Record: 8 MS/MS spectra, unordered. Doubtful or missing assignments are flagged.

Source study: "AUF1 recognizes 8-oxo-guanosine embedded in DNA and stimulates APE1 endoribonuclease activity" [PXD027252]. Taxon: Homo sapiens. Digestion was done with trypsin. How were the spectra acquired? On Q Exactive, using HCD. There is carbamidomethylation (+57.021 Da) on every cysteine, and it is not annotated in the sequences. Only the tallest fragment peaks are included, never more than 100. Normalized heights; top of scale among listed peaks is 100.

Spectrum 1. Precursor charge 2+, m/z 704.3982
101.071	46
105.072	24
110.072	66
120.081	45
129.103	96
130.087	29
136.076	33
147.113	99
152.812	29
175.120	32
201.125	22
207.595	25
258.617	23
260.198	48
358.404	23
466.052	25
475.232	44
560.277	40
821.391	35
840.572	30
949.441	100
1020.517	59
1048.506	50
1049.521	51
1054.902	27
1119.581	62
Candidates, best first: no reliable match

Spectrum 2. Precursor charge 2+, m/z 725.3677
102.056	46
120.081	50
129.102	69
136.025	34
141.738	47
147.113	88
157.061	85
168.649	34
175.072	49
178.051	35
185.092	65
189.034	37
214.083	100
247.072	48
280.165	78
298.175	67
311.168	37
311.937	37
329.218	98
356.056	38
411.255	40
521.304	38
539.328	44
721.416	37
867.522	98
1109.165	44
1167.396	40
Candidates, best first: no reliable match

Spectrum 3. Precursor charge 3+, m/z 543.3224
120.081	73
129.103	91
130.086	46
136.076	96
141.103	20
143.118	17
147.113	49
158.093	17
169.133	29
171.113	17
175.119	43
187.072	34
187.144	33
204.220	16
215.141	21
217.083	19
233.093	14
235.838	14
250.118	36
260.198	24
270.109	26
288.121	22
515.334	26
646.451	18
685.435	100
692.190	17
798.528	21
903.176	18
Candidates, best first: unknown

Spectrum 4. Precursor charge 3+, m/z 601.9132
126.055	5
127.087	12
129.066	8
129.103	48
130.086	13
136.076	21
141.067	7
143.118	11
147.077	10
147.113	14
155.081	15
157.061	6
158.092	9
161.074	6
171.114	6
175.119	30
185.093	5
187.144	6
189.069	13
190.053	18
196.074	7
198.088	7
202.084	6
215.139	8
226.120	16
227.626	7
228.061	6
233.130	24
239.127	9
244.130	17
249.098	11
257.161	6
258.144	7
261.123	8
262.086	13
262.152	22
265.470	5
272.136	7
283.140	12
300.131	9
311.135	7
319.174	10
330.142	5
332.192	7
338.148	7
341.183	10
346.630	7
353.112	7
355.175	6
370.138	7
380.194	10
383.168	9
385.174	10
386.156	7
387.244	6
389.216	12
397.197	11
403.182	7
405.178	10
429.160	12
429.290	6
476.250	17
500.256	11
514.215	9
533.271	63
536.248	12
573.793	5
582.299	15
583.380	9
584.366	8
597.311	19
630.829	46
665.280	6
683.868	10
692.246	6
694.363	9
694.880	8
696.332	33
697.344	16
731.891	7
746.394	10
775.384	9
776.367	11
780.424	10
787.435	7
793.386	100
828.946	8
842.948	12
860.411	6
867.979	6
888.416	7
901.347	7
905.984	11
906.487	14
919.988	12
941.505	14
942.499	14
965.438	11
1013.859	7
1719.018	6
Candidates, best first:
1) M[Oxidation]GGGGAMNM[Oxidation]GDPYGSGGQK (more likely than not, 70%)
2) MGGGGAM[Oxidation]NM[Oxidation]GDPYGSGGQK (less likely, 25%)
Fragment annotation under the best match: y8 793.386 | y6 533.271 | y1-H2O 129.103 | y7 696.332 | imm Y 136.076 | y5 476.250 | y1 147.113 | y1-NH3 130.086 | b3 262.086 | y4 389.216 | b6-H2O 429.160 | y8++ 397.197 | y8-NH3 776.367 | y10 965.438 | internal PYGS 405.178 | y8-H2O 775.384 | b6-CH4SO 383.168 | y2-NH3 258.144 | b2-CH4SO 141.067 | b3-CH4SO 198.088 | y3 332.192 | y2-H2O 257.161 | internal GSG 202.084 | b8 692.246 | internal SGGQ 330.142

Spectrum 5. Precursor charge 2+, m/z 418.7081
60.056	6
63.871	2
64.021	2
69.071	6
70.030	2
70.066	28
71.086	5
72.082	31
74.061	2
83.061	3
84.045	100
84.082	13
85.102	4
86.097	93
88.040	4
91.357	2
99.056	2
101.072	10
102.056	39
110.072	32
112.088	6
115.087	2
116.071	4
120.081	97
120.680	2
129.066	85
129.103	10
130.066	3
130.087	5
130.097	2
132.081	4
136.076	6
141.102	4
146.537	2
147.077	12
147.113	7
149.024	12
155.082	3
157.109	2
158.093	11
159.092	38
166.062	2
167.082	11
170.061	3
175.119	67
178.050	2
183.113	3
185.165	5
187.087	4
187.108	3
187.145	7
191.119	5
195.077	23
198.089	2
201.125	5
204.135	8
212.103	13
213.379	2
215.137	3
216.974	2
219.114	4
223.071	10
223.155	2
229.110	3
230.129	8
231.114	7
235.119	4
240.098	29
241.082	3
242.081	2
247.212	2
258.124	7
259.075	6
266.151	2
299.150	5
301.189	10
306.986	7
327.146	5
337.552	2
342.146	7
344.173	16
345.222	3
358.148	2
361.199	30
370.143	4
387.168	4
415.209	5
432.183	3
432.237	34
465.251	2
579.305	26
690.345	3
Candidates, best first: not identified

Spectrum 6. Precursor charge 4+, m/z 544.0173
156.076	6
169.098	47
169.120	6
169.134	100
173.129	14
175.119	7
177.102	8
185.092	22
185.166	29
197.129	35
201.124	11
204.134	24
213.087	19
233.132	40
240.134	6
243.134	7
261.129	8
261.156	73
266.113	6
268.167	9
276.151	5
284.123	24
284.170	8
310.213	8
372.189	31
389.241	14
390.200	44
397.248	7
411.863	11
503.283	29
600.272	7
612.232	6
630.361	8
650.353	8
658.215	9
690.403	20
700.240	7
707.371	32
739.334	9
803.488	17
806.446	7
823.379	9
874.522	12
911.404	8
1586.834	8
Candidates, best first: not identified

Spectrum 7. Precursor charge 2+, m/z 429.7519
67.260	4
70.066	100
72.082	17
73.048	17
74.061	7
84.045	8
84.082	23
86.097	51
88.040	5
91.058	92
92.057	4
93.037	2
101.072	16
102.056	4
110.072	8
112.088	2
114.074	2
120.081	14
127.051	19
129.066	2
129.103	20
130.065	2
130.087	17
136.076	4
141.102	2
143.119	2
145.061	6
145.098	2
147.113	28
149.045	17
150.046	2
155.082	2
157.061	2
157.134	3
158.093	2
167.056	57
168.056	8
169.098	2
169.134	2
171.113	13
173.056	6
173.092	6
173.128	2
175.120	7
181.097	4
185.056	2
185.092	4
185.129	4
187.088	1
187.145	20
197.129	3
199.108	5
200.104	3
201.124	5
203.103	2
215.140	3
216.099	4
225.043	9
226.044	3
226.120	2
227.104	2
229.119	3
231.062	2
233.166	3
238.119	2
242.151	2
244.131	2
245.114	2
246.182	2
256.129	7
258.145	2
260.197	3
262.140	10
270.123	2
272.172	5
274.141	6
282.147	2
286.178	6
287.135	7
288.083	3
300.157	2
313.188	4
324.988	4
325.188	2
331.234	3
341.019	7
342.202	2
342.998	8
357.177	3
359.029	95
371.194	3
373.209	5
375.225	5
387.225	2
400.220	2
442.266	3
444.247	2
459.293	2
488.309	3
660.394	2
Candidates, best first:
1) PTTALLDK (more likely than not, 80%)
2) something unlisted (less likely, 20%)
Fragment annotation: imm P 70.066 | imm L/I 86.097 | y1 147.113 | imm K-NH3 84.082 | y1-H2O 129.103 | y1-NH3 130.087 | a2 171.113 | y2 262.140 | internal TTA-H2O 256.129 | imm T 74.061 | internal TTA 274.141 | internal TAL 286.178 | imm D 88.040 | y3 375.225 | b2 199.108 | b2-H2O 181.097 | b4 371.194 | y4 488.309 | y2-H2O 244.131 | y6 660.394 | internal LLD 342.202 | internal TTAL 387.225 | b3-H2O 282.147 | b3 300.157 | y2-NH3 245.114

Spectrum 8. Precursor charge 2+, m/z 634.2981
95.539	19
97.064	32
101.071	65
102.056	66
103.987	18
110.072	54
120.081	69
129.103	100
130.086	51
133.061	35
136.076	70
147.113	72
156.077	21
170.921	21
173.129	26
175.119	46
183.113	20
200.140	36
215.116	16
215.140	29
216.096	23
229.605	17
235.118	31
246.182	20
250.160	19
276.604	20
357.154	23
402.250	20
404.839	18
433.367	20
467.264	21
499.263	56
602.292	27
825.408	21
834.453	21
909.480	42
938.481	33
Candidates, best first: none found